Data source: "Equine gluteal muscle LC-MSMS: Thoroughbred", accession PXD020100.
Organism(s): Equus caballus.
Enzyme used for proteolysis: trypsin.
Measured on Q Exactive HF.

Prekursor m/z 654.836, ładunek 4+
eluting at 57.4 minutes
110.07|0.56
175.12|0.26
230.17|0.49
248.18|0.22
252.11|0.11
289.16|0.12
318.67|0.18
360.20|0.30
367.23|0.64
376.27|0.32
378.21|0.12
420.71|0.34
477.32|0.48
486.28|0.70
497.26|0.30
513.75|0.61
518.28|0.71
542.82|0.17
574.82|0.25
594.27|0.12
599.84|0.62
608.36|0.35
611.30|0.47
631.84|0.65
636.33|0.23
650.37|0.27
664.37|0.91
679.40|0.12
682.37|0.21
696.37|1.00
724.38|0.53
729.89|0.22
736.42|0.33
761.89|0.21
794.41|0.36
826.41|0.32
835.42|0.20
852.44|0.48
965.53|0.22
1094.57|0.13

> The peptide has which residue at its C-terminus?
Arginine [R].

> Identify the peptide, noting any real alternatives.
[+229.1629]-K[+229.1629]M[+15.9949]EGDLNEMEIQLNHANR
Est. probability: 99%

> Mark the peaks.
110.07 → Imm-H
175.12 → y1
230.17 → cleaved tag
252.11 → NH internal
289.16 → y2
360.20 → y3
497.26 → y4
518.28 → b5^2+
574.82 → b6^2+
594.27 → y5-17
611.30 → y5
631.84 → b7^2+
696.37 → b8^2+
724.38 → y6
761.89 → b9^2+
826.41 → b10^2+
835.42 → y7-17
852.44 → y7
965.53 → y8
1094.57 → y9

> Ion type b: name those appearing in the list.
b5, b6, b7, b8, b9 and b10.

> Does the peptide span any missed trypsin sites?
Count: 1. Location: after K1.

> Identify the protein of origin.
Myosin-2 (MYH2, Q8MJV1), residues 1619 to 1636 (not unique: other genes encoding it, 1).